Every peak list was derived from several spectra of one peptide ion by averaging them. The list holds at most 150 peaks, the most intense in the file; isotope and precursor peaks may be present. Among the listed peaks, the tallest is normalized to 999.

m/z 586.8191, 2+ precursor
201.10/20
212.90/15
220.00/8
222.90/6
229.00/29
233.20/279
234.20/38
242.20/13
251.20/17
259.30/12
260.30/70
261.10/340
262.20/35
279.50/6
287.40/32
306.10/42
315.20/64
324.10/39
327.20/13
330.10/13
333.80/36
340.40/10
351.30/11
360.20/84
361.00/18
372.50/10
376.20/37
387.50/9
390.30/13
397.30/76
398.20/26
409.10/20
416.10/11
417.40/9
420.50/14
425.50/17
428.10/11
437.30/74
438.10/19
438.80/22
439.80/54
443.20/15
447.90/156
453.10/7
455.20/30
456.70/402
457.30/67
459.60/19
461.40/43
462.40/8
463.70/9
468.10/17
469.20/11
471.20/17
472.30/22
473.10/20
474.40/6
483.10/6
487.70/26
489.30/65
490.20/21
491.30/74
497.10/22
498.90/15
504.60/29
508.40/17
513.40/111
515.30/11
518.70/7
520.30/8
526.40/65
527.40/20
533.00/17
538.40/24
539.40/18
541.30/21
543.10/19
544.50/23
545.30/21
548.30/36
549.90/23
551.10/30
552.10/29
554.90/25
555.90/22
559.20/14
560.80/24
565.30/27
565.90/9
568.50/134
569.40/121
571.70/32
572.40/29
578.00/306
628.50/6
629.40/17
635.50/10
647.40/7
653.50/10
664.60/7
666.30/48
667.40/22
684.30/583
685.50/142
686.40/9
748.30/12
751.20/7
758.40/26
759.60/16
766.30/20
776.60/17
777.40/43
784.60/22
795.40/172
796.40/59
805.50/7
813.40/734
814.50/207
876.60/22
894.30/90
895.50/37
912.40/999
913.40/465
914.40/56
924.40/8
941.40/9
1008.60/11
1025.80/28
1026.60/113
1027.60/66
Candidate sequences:
#1 FLVETGEHIK | 0.99
PTMs: none
Molecular formula: C54H85N13O16
Theoretical neutral mass: 1171.6237 Da
Bonds covered: 8 of 9
Protein's organism: Schizosaccharomyces pombe
Order taken from the database: T5-G6
Assignments: y8 (912.40); y7 (813.40); y6 (684.30); y8^2+ (456.70); b2 (261.10); p-18^2+ (578.00); a2 (233.20); y7 isotope (814.50); y7-18 (795.40); y8-18^2+ (447.90); b9 (1026.60); y9^2+ (513.40); b3 (360.20); y3 (397.30); y2 (260.30); b9 isotope (1027.60); b4 (489.30); y4 (526.40); y6-18 (666.30); y5-18 (565.30); y3 isotope (398.20); b7-18 (758.40); b4 isotope (490.20); y4 isotope (527.40); b7-18 isotope (759.60)

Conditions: Sample from Schizosaccharomyces pombe. Ion dissociation was performed by CID. MS2 resolution: low (0.5 m/z tolerance).